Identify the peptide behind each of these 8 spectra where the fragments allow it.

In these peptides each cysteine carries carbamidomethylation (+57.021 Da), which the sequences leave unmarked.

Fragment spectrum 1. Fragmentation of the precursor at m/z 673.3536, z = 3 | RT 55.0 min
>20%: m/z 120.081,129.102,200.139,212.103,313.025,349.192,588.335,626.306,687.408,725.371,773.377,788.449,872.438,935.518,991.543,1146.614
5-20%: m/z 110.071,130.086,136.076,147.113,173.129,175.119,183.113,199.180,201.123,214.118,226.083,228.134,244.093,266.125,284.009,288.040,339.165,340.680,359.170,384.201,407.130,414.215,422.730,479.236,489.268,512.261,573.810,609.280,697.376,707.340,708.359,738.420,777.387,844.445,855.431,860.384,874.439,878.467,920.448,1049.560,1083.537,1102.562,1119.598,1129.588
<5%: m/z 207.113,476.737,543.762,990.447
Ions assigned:
147.113,y1+
489.268,y4+
588.335,y5+
687.408,y6+
788.449,y7+
935.518,y8+
1049.560,y9+
1146.614,y10+
573.810,y10++
384.201,b3+
512.261,b4+
626.306,b5+
725.371,b6+
872.438,b7+
1083.537,b9+
129.102,y1-H2O+
130.086,y1-NH3+
1129.588,y10-NH3+
609.280,b5-NH3+
476.737,b8-NH3++
697.376,a6+
844.445,a7+
173.129,internal TV-CO
183.113,internal TV-H2O
201.123,internal TV
212.103,internal PN
214.118,internal NV
266.125,internal HQ
359.170,internal FPN
479.236,internal HQNV
110.071,H immonium
120.081,F immonium
Best hit: VFHQNVFPNFTVVNVEK
Probability correct: 99%
Competing matches: none close
Theoretical neutral mass: 2017.0421 Da | Precursor mass error: -1.6 ppm | Bonds covered: 12 of 16 | Protein match: DET1 homolog (DET1, Q7L5Y6)

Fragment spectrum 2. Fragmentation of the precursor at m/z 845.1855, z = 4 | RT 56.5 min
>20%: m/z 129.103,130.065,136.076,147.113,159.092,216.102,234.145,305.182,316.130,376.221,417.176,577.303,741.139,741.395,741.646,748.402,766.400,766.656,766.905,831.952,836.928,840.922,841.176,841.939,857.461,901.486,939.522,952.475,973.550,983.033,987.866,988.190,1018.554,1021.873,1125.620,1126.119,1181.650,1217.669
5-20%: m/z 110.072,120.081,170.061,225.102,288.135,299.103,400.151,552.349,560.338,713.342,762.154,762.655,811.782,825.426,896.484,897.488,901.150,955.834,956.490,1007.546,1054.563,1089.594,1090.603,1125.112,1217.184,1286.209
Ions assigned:
147.113,y1+
234.145,y2+
305.182,y3+
376.221,y4+
560.338,y6+
748.402,y8+
952.475,y10+
831.952,y17++
939.522,y19++
983.033,y20++
1018.554,y21++
1089.594,y23++
1125.112,y24++
1181.650,y25++
1217.184,y26++
811.782,y26+++
857.461,y27+++
901.150,y28+++
987.866,y30+++
741.139,y30++++
766.400,y31++++
316.130,b2+
417.176,b3+
129.103,y1-H2O+
288.135,a2+
840.922,p-NH3++++
713.342,internal PYMHAL
110.072,H immonium
120.081,F immonium
136.076,Y immonium
159.092,W immonium
741.395,y30++++ isotope
741.646,y30++++ 2nd isotope
766.656,y31++++ isotope
766.905,y31++++ 2nd isotope
841.176,p-NH3++++ isotope
901.486,y28+++ isotope
1125.620,y24++ isotope
1126.119,y24++ 2nd isotope
Best hit: WETPYMHALAAAASSKGGRVLEVGFGMAIAASK
Probability correct: 99%
Competing matches: none close
Theoretical neutral mass: 3376.7060 Da | Precursor mass error: +2.0 ppm | Bonds covered: 19 of 32 | Protein match: Guanidinoacetate N-methyltransferase (GAMT, Q14353)

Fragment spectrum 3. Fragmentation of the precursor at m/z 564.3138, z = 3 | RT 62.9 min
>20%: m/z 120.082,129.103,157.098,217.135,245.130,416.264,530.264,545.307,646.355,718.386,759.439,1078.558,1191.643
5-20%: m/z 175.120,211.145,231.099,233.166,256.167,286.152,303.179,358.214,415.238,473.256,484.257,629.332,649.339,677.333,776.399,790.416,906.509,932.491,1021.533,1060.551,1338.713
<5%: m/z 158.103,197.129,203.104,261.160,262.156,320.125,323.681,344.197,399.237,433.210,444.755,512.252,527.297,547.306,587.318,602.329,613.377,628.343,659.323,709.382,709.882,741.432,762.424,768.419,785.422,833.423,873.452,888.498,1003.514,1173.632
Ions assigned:
175.120,y1+
303.179,y2+
416.264,y3+
545.307,y4+
646.355,y5+
323.681,y5++
759.439,y6+
906.509,y7+
1021.533,y8+
1078.558,y9+
1191.643,y10+
1338.713,y11+
718.386,y12++
157.098,b2+
256.167,b3+
613.377,b6+
785.422,b8+
932.491,b9+
286.152,y2-NH3+
399.237,y3-NH3+
527.297,y4-H2O+
628.343,y5-H2O+
629.332,y5-NH3+
741.432,y6-H2O+
888.498,y7-H2O+
444.755,y7-H2O++
1060.551,y9-H2O+
1173.632,y10-H2O+
587.318,y10-H2O++
709.382,y12-H2O++
129.103,a2+
197.129,internal VP
203.104,internal TE-CO
217.135,internal PF-CO
231.099,internal TE
233.166,internal FL-CO
245.130,internal PF
261.160,internal FL
320.125,internal GDF
344.197,internal VPF
358.214,internal PFL
415.238,internal PFLG
433.210,internal FLGD
530.264,internal PFLGD
677.333,internal PFLGDF
120.082,F immonium
158.103,b2+ isotope
709.882,y12-H2O++ isotope
Best hit: GVVPFLGDFLTELQR
Probability correct: 99%
Competing matches: none close
Theoretical neutral mass: 1689.9090 Da | Precursor mass error: +6.2 ppm | Bonds covered: 13 of 14 | Protein match: Ral-GDS-related protein (RGL4, Q8IZJ4)

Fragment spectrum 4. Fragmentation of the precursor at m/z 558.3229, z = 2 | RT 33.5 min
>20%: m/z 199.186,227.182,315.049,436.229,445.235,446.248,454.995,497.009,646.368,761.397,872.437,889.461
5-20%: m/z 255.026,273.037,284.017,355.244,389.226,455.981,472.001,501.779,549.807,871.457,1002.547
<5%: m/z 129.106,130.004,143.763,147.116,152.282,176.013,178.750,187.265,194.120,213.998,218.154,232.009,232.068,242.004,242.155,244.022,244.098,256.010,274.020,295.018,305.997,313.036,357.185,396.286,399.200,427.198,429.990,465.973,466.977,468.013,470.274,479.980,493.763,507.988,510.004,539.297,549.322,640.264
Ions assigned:
889.461,y7+
445.235,y7++
1002.547,y8+
501.779,y8++
871.457,y7-H2O+
872.437,y7-NH3+
436.229,y7-H2O++
549.322,p-H2O++
549.807,p-NH3++
Best hit: LLSRQEELK
Probability correct: 35%
Competing matches: ILKDSLGGNAK 10%

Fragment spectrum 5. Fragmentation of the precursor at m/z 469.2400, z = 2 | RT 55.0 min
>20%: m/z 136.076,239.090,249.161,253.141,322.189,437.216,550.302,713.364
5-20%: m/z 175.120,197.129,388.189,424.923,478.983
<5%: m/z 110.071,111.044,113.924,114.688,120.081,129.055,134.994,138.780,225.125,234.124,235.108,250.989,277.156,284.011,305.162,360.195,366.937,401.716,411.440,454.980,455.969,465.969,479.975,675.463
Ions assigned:
175.120,y1+
322.189,y2+
437.216,y3+
550.302,y4+
713.364,y5+
225.125,b2+
388.189,b3+
305.162,y2-NH3+
197.129,a2+
360.195,a3+
249.161,internal LY-CO
277.156,internal LY
120.081,F immonium
136.076,Y immonium
Best hit: (-17.03)-QLYIDFR
Probability correct: 90%
Competing matches: none close
Theoretical neutral mass: 936.4705 Da | Precursor mass error: -5.4 ppm | Bonds covered: 5 of 6 | Protein match: Transforming growth factor beta-1 proprotein (TGFB1, P01137)

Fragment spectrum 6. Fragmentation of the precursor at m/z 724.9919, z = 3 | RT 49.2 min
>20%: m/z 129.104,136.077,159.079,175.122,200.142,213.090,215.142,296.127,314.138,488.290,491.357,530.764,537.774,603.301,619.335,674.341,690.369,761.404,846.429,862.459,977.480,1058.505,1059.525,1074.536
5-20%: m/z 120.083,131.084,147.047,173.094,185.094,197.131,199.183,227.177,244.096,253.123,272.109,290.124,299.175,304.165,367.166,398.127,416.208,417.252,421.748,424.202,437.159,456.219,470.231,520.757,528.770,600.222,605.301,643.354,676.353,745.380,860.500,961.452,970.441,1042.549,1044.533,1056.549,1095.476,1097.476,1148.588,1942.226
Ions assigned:
175.122,y1+
304.165,y2+
417.252,y3+
488.290,y4+
619.335,y5+
690.369,y6+
761.404,y7+
862.459,y8+
977.480,y9+
1074.536,y10+
537.774,y10++
159.079,b2+
290.124,b3+
528.770,y10-H2O++
272.109,b3-H2O+
131.084,a2+
296.127,internal TPD-H2O
314.138,internal TPD
136.077,Y immonium
Best hit: ASMMYLEN(+0.98)GTPDTAAMALER
Probability correct: 85%
Competing matches: none close
Theoretical neutral mass: 2171.9537 Da | Precursor mass error: +0.1 ppm | Bonds covered: 12 of 19 | Protein match: Gamma-soluble NSF attachment protein (NAPG, Q99747)

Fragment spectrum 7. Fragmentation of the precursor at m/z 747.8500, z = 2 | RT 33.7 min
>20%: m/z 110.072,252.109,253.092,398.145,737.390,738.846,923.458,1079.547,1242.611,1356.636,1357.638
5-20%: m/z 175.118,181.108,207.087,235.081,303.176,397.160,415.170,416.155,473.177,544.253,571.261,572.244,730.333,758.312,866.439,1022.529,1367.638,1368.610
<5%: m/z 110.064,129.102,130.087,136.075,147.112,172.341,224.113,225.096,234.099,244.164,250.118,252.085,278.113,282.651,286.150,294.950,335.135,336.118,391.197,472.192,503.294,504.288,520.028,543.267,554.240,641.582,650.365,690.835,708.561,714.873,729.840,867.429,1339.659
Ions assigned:
175.118,y1+
303.176,y2+
503.294,y4+
650.365,y5+
737.390,y6+
866.439,y7+
923.458,y8+
1022.529,y9+
1079.547,y10+
1242.611,y11+
1357.638,y12+
253.092,b2+
416.155,b3+
473.177,b4+
572.244,b5+
758.312,b7+
286.150,y2-NH3+
235.081,b2-H2O+
398.145,b3-H2O+
554.240,b5-H2O+
225.096,a2+
544.253,a5+
738.846,p-H2O++
336.118,internal N(+0.98)YG
110.072,H immonium
136.075,Y immonium
Best hit: HN(+0.98)YGVGESFTVQR
Probability correct: 98%
Competing matches: none close
Theoretical neutral mass: 1493.6899 Da | Precursor mass error: -3.0 ppm | Bonds covered: 11 of 12

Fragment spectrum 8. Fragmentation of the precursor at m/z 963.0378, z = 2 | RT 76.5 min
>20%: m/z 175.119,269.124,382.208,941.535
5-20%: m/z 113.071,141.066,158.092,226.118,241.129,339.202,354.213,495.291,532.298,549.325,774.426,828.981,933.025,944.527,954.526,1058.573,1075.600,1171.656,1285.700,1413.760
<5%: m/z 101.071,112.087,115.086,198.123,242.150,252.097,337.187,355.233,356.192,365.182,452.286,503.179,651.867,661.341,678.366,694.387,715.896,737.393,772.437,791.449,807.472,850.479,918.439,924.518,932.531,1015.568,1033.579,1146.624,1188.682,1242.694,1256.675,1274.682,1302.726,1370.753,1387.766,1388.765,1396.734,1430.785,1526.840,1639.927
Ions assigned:
175.119,y1+
549.325,y4+
678.366,y5+
791.449,y6+
1075.600,y9+
1188.682,y10+
1302.726,y11+
651.867,y11++
1430.785,y12+
715.896,y12++
772.437,y13++
828.981,y14++
141.066,b1+
269.124,b2+
382.208,b3+
495.291,b4+
737.393,b6+
850.479,b7+
158.092,y1-NH3+
532.298,y4-NH3+
661.341,y5-NH3+
774.426,y6-NH3+
944.527,y8-NH3+
1058.573,y9-NH3+
1171.656,y10-NH3+
1285.700,y11-NH3+
1413.760,y12-NH3+
1526.840,y13-NH3+
1639.927,y14-NH3+
252.097,b2-NH3+
365.182,b3-NH3+
113.071,a1+
241.129,a2+
354.213,a3+
954.526,p-NH3++
242.150,internal QL
355.233,internal QLL
356.192,internal LQN
101.071,Q immonium
112.087,R-NH3 immonium
Best hit: (+43.01)-PQLLQNINGIIEAFRR
Probability correct: 99%
Competing matches: none close
Theoretical neutral mass: 1924.0643 Da | Precursor mass error: -1.7 ppm | Bonds covered: 11 of 15 | Protein match: Cornulin (CRNN, Q9UBG3)

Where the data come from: Source organism: Homo sapiens. Protein digestion was performed with trypsin. Fragmentation method: HCD.